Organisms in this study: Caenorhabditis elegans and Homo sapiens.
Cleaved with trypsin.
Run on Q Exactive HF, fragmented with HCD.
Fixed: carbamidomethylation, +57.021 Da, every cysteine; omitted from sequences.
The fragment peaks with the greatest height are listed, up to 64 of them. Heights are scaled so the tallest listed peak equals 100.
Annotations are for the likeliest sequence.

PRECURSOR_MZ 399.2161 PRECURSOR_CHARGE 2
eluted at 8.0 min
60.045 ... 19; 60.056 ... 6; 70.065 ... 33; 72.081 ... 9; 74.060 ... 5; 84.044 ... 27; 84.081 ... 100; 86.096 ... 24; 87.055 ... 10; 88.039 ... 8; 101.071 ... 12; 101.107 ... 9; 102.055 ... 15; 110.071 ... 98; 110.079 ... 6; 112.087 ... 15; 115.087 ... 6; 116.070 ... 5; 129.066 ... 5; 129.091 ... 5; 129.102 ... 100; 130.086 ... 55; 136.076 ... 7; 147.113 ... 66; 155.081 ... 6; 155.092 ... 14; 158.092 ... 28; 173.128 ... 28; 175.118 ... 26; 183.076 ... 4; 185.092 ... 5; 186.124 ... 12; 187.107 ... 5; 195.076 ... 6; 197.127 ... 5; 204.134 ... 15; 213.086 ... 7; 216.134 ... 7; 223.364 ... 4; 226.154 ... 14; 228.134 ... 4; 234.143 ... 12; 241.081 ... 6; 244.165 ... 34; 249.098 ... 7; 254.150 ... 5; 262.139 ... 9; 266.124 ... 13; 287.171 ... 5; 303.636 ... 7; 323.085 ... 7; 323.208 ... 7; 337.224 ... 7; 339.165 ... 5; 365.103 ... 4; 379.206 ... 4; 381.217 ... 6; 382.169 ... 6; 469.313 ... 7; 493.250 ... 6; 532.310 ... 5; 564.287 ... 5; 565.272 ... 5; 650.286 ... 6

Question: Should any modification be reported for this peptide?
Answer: No, none.

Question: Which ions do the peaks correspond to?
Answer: 147.113 -> y1, 234.143 -> y2, 532.310 -> y5, 266.124 -> b2, 379.206 -> b3, 493.250 -> b4, 564.287 -> b5, 129.102 -> y1-18, 130.086 -> y1-17, 216.134 -> y2-18, 287.171 -> y3-18, 249.098 -> b2-17, 60.045 -> imm(S), 84.044 -> imm(Q-17), 84.081 -> imm(K-17), 86.096 -> imm(L/I), 87.055 -> imm(N), 101.071 -> imm(Q), 101.107 -> imm(K), 110.071 -> imm(H)

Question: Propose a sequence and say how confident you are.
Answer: HQLNASK
ID confidence: almost certain, 98%